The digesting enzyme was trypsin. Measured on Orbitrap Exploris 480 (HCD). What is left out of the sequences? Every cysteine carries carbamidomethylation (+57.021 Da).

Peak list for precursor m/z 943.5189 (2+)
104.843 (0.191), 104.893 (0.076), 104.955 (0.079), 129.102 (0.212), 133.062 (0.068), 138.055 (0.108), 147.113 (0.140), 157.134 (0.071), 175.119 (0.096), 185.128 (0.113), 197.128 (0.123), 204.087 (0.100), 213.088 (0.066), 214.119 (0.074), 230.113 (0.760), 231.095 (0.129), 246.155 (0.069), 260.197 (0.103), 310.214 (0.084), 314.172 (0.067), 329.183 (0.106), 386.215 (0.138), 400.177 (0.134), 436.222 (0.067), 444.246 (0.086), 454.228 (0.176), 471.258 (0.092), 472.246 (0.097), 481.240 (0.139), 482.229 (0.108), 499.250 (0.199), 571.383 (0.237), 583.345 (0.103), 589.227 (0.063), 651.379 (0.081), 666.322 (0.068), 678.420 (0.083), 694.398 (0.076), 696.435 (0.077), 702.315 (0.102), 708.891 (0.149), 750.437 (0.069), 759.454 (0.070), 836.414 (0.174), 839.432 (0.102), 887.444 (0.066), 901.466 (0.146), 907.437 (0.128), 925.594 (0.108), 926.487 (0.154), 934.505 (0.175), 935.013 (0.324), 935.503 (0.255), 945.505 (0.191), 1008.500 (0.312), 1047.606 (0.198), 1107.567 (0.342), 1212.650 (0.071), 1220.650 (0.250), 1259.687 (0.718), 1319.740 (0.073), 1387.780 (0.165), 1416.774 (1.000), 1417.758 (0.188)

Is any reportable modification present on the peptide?
The answer is no.

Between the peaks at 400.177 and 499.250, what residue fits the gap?
The observed gap, 99.073, agrees with the residue mass of valine (V), 99.068.

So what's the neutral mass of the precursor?
By the relation M = (m/z − 1.00728) × 2, M is 1885.023 Da.

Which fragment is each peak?
y1 = 147.113 | y2 = 260.197 | y5 = 651.379 | y6 = 750.437 | y9 = 1047.606 | y11 = 1259.687 | y12 = 1387.780 | y12²⁺ = 694.398 | b4 = 400.177 | b5 = 499.250 | b8 = 839.432 | y1-H2O = 129.102 | b5-H2O = 481.240 | b5-NH3 = 482.229 | a5 = 471.258 | p-H2O²⁺ = 934.505 | p-NH3²⁺ = 935.013

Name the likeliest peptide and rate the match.
  EGVNVKPDPTVVYDILK, 99%

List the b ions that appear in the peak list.
b4, b5 and b8.